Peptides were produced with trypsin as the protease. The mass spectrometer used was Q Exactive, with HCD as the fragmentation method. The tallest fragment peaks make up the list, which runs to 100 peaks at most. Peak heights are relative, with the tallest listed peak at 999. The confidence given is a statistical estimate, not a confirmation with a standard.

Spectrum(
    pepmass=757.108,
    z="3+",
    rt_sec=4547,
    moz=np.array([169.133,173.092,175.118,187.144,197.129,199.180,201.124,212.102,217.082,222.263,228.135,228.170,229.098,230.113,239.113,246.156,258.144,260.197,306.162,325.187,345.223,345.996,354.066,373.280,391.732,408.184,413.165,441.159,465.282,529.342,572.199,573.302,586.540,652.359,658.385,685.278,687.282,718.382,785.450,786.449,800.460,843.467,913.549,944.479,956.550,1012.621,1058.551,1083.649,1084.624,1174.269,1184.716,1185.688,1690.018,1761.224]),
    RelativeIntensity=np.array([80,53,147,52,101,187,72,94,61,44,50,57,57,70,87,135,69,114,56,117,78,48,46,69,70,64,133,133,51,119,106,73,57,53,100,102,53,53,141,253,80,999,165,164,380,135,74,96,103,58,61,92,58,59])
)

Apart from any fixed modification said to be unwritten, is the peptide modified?
No modifications to list.

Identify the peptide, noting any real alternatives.
KVPVETFLVATQIGGAEALVAR, fairly high

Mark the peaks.
y9 (843.467); y10 (956.550); y8 (786.449); y1 (175.118); y2 (246.156); y5 (529.342); int(VP) (197.129); y6 (658.385); int(TQ-H2O) (212.102); b11 (1185.688); int(VP-CO) (169.133); y3 (345.223); int(TQ) (230.113); b2 (228.170); int(AT) (173.092); int(IGG) (228.135)